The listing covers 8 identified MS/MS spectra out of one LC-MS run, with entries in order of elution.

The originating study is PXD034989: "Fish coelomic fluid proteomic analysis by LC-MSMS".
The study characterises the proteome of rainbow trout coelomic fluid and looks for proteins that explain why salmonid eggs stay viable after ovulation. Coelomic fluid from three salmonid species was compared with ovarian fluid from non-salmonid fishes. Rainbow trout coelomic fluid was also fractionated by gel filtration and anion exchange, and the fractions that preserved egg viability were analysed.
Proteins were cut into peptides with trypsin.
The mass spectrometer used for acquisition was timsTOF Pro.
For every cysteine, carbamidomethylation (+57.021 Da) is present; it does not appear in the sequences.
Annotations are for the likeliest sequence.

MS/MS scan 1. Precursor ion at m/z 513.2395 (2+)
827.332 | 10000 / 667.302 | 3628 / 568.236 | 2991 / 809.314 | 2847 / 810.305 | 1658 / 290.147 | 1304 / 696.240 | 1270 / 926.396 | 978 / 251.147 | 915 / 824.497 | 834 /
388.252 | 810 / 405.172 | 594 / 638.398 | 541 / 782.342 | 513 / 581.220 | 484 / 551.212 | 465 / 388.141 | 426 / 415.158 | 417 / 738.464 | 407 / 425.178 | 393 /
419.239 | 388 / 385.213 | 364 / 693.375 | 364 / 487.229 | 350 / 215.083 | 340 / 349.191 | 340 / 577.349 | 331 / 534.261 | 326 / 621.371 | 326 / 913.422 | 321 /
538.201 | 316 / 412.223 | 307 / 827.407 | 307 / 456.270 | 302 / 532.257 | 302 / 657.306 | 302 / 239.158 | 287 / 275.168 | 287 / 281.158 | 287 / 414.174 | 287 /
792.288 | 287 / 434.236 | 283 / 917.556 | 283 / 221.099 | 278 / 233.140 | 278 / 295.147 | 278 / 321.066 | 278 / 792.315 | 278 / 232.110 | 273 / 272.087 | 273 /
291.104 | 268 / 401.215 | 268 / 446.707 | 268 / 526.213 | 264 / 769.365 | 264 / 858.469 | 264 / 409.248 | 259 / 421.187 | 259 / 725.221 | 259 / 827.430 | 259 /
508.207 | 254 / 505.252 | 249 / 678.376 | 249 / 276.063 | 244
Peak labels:
290.147  y2
405.172  y3
568.236  y4
667.302  y5
827.332  y6
414.174  y6^2
926.396  y7
388.141  y3-NH3
551.212  y4-NH3
809.314  y6-H2O
810.305  y6-NH3
Best match: VVCVYDDR
Assignment confidence: high, 99%
Mods: only the fixed ones | Calculated monoisotopic mass: 1024.4648 Da | Bond coverage: 6 of 7 | Neutral mass: 1024.464 Da | Residues the ladder does not order: D7-R8

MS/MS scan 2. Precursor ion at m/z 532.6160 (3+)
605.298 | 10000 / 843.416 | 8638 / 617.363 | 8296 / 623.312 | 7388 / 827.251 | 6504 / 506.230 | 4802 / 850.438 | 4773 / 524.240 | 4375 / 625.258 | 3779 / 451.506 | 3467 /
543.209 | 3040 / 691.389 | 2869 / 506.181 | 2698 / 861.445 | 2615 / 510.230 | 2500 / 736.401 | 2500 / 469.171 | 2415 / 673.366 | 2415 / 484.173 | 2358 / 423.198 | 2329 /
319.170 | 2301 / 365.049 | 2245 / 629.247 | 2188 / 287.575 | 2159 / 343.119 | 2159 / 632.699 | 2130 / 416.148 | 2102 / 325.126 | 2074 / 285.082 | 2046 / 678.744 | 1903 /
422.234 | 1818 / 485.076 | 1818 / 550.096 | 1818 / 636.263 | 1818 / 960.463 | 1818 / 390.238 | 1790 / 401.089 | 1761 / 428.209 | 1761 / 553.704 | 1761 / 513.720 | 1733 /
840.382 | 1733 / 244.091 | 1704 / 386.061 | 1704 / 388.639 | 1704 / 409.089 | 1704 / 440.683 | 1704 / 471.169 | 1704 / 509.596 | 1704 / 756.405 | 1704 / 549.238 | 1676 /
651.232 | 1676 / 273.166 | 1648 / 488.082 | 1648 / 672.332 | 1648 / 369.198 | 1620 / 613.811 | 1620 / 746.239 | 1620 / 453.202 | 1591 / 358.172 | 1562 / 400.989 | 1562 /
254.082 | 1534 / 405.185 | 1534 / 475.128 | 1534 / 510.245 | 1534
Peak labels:
390.238  y4
617.363  y6
423.198  b4
524.240  b5
623.312  b6
736.401  b7
850.438  b8
843.416  y8-NH3
405.185  b4-H2O
506.230  b5-H2O
605.298  b6-H2O
Best match: GDHITVLNENIVSGK
Assignment confidence: high, 99%
Mods: none | Calculated monoisotopic mass: 1594.8315 Da | Bond coverage: 7 of 14 | Neutral mass: 1594.826 Da | Residues the ladder does not order: G1-I4, N10-I11, V12-K15

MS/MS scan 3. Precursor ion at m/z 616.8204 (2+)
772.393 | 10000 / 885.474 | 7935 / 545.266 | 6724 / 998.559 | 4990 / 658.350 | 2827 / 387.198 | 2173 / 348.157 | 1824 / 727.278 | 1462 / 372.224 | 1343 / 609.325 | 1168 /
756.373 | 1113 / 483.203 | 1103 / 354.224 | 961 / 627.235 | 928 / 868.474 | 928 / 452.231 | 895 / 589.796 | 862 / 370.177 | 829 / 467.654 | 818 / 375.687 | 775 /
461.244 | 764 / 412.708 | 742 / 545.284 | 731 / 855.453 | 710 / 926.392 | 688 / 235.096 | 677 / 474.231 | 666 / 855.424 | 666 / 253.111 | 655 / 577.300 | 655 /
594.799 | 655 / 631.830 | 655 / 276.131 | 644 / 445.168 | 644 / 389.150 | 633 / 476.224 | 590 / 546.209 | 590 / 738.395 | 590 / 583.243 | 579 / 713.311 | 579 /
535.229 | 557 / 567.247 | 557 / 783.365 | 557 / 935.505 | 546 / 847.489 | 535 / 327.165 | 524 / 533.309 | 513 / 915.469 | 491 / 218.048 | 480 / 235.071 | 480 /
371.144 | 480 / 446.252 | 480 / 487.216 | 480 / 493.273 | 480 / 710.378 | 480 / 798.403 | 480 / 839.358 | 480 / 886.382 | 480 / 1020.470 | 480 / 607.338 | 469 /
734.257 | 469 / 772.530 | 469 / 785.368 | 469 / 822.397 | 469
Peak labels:
387.198  y3
474.231  y4
545.266  y5
658.350  y6
772.393  y7
885.474  y8
998.559  y9
235.071  b2
348.157  b3
461.244  b4
Best match: SM(ox)LLNLASPDR
Assignment confidence: high, 99%
Mods: oxidation on M2 | Calculated monoisotopic mass: 1231.6231 Da | Bond coverage: 7 of 10 | Neutral mass: 1231.626 Da | Residues the ladder does not order: S1-M2, P9-R11

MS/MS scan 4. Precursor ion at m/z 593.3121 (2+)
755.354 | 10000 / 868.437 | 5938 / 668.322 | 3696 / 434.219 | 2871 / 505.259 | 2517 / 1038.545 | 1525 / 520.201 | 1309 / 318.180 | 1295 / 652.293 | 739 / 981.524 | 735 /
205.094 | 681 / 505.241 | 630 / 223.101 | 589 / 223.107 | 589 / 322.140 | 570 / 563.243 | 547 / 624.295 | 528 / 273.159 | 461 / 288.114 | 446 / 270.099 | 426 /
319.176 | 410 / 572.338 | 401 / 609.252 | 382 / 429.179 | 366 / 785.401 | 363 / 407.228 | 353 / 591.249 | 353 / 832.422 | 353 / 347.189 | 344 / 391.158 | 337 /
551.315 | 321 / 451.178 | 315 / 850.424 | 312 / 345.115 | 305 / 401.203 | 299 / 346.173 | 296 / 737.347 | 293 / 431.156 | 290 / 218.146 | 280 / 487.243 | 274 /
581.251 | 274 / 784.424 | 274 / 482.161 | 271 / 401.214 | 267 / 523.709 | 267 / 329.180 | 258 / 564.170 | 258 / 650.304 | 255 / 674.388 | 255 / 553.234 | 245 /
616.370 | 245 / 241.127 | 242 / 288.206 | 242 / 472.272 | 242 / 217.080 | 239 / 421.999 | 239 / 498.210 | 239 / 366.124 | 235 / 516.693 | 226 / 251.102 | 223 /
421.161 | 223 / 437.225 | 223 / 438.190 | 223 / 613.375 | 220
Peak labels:
218.146  y2
347.189  y3
434.219  y4
505.259  y5
668.322  y6
755.354  y7
868.437  y8
981.524  y9
1038.545  y10
205.094  b2
318.180  b3
329.180  y3-H2O
487.243  y5-H2O
650.304  y6-H2O
737.347  y7-H2O
850.424  y8-H2O
217.080  int SE
223.107  int SY-CO
251.102  int SY
322.140  int SYA
451.178  int YASE
Best match: FGIISYASEAK
Assignment confidence: high, 99%
Mods: none | Calculated monoisotopic mass: 1184.6077 Da | Bond coverage: 9 of 10 | Neutral mass: 1184.610 Da | Residues the ladder does not order: A10-K11

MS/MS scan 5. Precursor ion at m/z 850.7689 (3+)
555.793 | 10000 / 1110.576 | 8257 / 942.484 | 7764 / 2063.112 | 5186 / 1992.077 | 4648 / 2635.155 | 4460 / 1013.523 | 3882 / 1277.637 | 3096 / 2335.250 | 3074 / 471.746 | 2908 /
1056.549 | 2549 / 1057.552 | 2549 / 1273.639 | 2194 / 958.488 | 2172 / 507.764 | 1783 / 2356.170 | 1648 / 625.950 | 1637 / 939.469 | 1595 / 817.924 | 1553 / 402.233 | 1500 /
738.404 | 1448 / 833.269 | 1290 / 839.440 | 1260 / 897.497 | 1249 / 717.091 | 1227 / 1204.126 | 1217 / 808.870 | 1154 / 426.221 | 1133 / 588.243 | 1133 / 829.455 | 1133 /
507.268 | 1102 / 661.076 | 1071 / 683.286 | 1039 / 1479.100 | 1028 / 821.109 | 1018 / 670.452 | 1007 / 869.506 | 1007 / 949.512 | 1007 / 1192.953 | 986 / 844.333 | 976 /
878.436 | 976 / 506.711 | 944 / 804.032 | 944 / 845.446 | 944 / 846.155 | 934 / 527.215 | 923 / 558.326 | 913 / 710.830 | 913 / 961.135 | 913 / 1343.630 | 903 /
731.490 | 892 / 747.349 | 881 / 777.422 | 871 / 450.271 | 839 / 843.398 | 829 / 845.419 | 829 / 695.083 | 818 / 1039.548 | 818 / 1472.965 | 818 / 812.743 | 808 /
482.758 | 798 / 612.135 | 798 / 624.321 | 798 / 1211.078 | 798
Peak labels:
845.446  y8
942.484  y9
471.746  y9^2
1013.523  y10
507.268  y10^2
1110.576  y11
555.793  y11^2
1273.639  y12
829.455  b7
958.488  b8
1057.552  b9
1277.637  b11
1039.548  b9-H2O
Best match: LLTLCEVEVYGYPAPDGENVALK
Assignment confidence: fairly high, 90%
Mods: only the fixed ones | Calculated monoisotopic mass: 2549.2723 Da | Bond coverage: 8 of 22 | Neutral mass: 2549.285 Da | Residues the ladder does not order: L1-V7, Y10-G11, D16-K23

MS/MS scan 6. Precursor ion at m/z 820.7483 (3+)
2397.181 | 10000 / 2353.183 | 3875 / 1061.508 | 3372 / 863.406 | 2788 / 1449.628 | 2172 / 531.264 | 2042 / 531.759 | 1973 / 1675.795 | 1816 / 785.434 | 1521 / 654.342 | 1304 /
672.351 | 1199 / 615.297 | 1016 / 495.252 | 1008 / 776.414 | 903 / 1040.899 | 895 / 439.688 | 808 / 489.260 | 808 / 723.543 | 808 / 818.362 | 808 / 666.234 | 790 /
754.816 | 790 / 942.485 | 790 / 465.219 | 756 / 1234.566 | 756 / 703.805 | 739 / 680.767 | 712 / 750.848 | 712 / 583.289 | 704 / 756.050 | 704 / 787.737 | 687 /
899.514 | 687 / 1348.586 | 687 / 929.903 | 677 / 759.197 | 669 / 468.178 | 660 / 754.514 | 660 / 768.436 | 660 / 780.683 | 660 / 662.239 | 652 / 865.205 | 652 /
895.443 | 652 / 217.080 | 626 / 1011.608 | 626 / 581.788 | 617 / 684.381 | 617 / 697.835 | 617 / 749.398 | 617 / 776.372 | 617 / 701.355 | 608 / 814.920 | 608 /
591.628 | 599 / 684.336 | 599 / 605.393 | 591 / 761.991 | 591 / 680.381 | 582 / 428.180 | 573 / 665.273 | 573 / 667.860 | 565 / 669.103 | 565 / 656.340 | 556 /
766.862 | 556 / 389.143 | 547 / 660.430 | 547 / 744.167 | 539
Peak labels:
489.260  y4
776.372  y7
863.406  y8
1061.508  y10
531.264  y10^2
1348.586  y13
1449.628  y14
1675.795  y16
672.351  b7
785.434  b8
1011.608  b10
701.355  y6-H2O
942.485  y18-H2O^2
428.180  b5-H2O
654.342  b7-H2O
Best match: EGTASILILLTDGDPTSGETNIDK
Assignment confidence: fairly high, 90%
Mods: none | Calculated monoisotopic mass: 2459.2279 Da | Bond coverage: 8 of 23 | Neutral mass: 2459.223 Da | Residues the ladder does not order: E1-L7, D12-D14, P15-T16, G18-T20, N21-K24

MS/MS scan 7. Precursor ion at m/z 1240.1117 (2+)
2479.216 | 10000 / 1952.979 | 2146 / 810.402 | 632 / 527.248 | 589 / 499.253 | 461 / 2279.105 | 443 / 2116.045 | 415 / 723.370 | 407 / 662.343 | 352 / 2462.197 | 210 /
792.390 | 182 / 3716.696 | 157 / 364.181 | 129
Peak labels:
662.343  y6
1952.979  y17
2116.045  y18
2279.105  y19
364.181  b3
527.248  b4
723.370  b6
810.402  b7
792.390  b7-H2O
499.253  a4
2479.216  prec
Best match: ISYYPVSPNYEILMFATDVTR
Assignment confidence: fairly high, 90%
Mods: none | Calculated monoisotopic mass: 2478.2141 Da | Bond coverage: 6 of 20 | Neutral mass: 2478.209 Da | Residues the ladder does not order: I1-S2, P5-V6, P8-F15, A16-R21

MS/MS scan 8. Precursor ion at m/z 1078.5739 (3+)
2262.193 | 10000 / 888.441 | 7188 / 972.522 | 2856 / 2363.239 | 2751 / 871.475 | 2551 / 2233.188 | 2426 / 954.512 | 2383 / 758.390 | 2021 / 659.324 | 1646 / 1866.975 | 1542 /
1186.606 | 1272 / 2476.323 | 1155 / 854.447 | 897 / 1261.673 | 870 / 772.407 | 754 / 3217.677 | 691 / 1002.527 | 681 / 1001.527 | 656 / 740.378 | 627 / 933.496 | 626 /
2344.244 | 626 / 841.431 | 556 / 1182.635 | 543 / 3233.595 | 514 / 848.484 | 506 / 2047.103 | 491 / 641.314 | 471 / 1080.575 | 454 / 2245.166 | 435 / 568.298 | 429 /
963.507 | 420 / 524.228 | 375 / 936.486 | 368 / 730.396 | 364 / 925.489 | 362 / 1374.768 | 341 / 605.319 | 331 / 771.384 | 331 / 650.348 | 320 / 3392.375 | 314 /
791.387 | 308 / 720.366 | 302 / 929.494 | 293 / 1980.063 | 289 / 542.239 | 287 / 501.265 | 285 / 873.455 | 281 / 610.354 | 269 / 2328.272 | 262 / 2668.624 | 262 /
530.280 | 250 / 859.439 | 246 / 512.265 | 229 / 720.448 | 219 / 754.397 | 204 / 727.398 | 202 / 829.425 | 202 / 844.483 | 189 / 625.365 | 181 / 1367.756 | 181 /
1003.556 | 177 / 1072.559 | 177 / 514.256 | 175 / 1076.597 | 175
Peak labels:
605.319  y5
791.387  y7
888.441  y8
1001.527  y9
501.265  y9^2
1072.559  y10
1186.606  y11
650.348  y12^2
1866.975  y17
1980.063  y18
2262.193  y21
2363.239  y22
2476.323  y23
530.280  b5
659.324  b6
758.390  b7
871.475  b8
972.522  b9
2233.188  b21
2245.166  y21-NH3
512.265  b5-H2O
641.314  b6-H2O
740.378  b7-H2O
954.512  b9-H2O
2328.272  b22-H2O
730.396  a7
568.298  int PLLED
1002.527  y9 13C
Best match: VSELTEVLTPGQLPLLEDINALPADETLSR
Assignment confidence: high, 99%
Mods: none | Calculated monoisotopic mass: 3232.7079 Da | Bond coverage: 14 of 29 | Neutral mass: 3232.700 Da | Residues the ladder does not order: V1-T5, P10-Q12, P14-D18, A24-D25, E26-R30